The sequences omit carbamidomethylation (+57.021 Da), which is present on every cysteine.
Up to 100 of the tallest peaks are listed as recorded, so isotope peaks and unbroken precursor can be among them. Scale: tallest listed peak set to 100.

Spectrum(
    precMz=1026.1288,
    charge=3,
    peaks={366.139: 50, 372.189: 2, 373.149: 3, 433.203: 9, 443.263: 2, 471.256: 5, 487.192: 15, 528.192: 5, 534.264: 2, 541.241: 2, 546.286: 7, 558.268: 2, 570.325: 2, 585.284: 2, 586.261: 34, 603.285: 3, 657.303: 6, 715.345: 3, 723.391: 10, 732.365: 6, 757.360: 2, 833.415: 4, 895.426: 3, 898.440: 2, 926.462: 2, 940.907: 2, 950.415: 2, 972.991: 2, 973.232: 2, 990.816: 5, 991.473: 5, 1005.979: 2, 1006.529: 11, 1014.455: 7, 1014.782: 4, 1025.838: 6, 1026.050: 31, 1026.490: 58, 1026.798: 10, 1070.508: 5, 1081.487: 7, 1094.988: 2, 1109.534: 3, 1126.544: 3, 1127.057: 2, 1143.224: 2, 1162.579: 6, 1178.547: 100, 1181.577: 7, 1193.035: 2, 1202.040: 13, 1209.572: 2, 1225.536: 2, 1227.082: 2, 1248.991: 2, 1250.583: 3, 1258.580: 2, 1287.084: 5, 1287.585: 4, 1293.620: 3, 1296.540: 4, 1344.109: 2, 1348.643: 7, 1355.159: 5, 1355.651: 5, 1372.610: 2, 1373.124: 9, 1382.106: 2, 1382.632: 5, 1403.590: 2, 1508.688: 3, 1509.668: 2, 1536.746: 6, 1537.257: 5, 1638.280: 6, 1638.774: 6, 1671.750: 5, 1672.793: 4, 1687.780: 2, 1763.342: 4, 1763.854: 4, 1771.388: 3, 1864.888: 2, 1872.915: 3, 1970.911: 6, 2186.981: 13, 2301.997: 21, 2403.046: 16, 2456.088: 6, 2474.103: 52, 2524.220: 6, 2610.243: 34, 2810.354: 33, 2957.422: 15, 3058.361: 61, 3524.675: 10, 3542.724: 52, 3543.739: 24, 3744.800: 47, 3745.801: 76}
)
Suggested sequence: QGFGNVATN[Deamidated]TDGKNYCGLPGEYWLGNDK, probability 0.90 / QGFGNVATNTDGKN[Deamidated]YCGLPGEYWLGNDK, probability 0.05
Mods: deamidation on N9 | Formula: C134H194N36O46S | Theoretical neutral mass: 3075.3669 Da | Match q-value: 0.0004 | Protein match: Fibrinogen beta chain (FGB, P02675) | Protein's organism: Homo sapiens | Order not fixed by the main ion series: Q1-F3, T10-D11, G12-N14, G17-L18, G20-E21, G25-K28
Peak labels, taking the likeliest candidate: {"373.149": "b4-NH3", "433.203": "y4", "487.192": "b5-NH3", "541.241": "y9++", "546.286": "y5", "585.284": "b6-H2O", "586.261": "b6-NH3", "603.285": "b6", "657.303": "b7-NH3", "715.345": "y6-NH3", "732.365": "y6", "757.360": "b8-H2O", "895.426": "y7", "940.907": "b18-H2O++", "1081.487": "y9", "1178.547": "y10", "1193.035": "y21-H2O++", "1202.040": "y21++", "1287.084": "y23++", "1287.585": "y23++ isotope", "1344.109": "y24++", "1348.643": "y12", "1372.610": "y25++", "1508.688": "y13", "1671.750": "y14", "1970.911": "y17", "2186.981": "y19", "2301.997": "y20", "2403.046": "y21", "2456.088": "y22-H2O", "2474.103": "y22"}

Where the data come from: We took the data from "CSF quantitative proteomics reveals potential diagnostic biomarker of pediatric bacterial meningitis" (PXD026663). The sample analysed here came from Homo sapiens. Conditions of this sample: material: cerebrospinal fluid. Enzymatic digestion was performed using trypsin. The experiment used Q Exactive as its mass spectrometer. These are deconvoluted peaks, so an ion of higher charge, the precursor included, can appear at its 1+ m/z.